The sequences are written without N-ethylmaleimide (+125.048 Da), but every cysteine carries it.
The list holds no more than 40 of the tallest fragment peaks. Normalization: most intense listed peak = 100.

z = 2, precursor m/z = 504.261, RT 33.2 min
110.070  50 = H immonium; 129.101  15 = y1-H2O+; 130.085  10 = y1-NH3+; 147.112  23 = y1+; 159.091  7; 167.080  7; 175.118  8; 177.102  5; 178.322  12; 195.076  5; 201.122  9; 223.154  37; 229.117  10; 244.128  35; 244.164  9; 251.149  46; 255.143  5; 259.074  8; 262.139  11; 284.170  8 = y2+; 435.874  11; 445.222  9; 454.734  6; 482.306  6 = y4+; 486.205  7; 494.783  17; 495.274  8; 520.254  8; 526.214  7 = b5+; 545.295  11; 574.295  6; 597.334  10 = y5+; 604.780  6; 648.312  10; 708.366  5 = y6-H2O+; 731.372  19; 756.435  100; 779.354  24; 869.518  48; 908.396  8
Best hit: [Gln->pyro-Glu]-QGLEDVVHK (near certain)
Elemental formula: C44H70N12O15
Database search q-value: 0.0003
Precursor neutral mass: 1006.507 Da
Stretches of unproven order: Q1-E4

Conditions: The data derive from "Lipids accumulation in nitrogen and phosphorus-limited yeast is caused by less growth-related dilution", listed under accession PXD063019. The study covers Yarrowia lipolytica and Rhodotorula toruloides. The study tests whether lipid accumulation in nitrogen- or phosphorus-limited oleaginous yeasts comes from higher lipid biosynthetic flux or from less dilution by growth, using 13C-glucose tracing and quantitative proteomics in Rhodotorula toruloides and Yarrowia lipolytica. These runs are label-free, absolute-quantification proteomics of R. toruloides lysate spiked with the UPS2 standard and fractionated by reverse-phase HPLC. The digestion used trypsin. Fragmentation mode: HCD.